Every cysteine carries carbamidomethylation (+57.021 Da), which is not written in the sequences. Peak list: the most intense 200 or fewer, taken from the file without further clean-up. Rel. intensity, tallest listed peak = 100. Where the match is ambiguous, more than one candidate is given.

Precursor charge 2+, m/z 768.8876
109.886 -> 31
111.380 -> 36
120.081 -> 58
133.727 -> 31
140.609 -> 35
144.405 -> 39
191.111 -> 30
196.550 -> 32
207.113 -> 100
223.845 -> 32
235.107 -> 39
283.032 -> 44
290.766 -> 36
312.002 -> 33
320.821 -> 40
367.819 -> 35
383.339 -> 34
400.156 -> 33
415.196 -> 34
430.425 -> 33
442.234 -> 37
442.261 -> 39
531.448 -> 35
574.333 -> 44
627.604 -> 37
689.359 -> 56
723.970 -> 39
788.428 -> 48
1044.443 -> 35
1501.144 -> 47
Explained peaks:
a2: 207.113
immonium F: 120.081
y5: 689.359
y6: 788.428
y4: 574.333
b2: 235.107
y7-H2O 2+: 442.261
int(DWL): 415.196
Top candidate: SFSGEQLVDWLQK, good
Formula: C70H105N17O22 | Theoretical neutral mass: 1535.7620 Da | Error: -0.9 ppm | Intensity explained: 35% | Species: Sparus aurata

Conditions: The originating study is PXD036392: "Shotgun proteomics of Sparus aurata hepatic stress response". The sample analysed here came from Sparus aurata. Recorded for this sample: material: liver; trial: hypoxia; time: 48 h. Protein digestion was performed with trypsin. Measurements were performed with Q Exactive as the instrument.